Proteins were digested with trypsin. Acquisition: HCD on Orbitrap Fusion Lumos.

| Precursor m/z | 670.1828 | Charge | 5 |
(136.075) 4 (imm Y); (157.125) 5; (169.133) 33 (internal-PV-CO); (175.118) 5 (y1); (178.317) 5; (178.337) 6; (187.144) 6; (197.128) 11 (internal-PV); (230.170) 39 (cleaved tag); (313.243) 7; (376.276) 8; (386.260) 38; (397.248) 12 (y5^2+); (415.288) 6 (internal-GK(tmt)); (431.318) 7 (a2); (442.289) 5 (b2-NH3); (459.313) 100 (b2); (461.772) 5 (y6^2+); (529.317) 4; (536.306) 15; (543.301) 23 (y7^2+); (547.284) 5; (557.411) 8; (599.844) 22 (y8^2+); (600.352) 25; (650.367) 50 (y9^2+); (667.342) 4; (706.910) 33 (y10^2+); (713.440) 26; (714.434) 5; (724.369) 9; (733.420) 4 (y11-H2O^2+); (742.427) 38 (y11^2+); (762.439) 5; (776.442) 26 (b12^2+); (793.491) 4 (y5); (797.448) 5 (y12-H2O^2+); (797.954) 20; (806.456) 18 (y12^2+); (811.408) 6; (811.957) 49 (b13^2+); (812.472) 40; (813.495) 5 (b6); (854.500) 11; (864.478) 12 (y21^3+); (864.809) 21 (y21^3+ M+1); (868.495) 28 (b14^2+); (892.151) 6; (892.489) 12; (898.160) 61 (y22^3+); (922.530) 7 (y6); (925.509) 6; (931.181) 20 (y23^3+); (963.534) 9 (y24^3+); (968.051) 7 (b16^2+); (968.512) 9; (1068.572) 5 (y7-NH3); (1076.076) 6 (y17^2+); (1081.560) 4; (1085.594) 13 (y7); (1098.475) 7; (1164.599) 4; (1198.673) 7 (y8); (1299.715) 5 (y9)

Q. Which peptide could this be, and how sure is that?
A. TK(tmt)PVTGNLRPEEALQALTIYEGK(tmt)FGR [very strong]

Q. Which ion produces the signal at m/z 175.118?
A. At m/z 175.118: y1, corresponding to the last residue (R), charge 1+.

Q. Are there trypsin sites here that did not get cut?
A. The count is 1, after K23.